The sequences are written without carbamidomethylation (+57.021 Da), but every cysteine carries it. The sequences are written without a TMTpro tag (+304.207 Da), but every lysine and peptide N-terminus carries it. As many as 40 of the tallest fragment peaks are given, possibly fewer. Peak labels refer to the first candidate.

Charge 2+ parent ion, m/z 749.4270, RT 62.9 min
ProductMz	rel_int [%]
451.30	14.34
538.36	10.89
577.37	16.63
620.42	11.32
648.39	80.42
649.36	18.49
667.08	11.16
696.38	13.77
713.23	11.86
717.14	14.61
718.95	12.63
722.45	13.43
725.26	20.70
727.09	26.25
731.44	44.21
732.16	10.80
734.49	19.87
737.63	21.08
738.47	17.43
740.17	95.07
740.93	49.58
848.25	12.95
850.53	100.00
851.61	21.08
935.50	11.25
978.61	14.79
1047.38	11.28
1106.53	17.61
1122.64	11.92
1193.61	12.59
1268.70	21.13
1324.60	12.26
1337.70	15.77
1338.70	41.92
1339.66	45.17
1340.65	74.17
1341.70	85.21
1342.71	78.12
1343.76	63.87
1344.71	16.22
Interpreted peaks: [(451.30, "y(1) +K"), (538.36, "y(2) +S"), (696.38, "y(4) +GT"), (850.53, "y(6) +PG"), (978.61, "y(8) +GA"), (1122.64, "y(10) +GS"), (577.37, "b(4)"), (648.39, "b(5) +A"), (1047.38, "b(10)"), (620.42, "a(5)"), (740.17, "p-H2O++"), (649.36, "b(5) isotope"), (851.61, "y(6) isotope")]
Proposed peptide: AGSGAPGGTSK
Estimated confidence: 0.99
Modified residues: only the fixed ones | Calculated mass: 1496.8444 Da | Precursor mass error: -3.3 ppm | Bond coverage: 7 of 10 | Protein: Tyrosine-protein kinase ABL1 (ABL1, P00519) | Precursor neutral mass: 1496.839 Da | Residues the ladder does not order: G2-S3, P6-G7, G8-T9

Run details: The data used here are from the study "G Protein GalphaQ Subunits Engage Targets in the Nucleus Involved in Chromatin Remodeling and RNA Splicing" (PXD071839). Taxon: Homo sapiens. Experimental condition: strain: HEK293A; material: cells; extract: streptavidin pulldown of biotinylated proteins; multiplexed conditions: Galphaq(Q209L)-TurboID, Galphaq(wild type)-TurboID, TurboID-CaaX control. The proteins were cleaved with trypsin. Measured on Orbitrap Fusion (CID). Fragment tolerance: 0.5 m/z.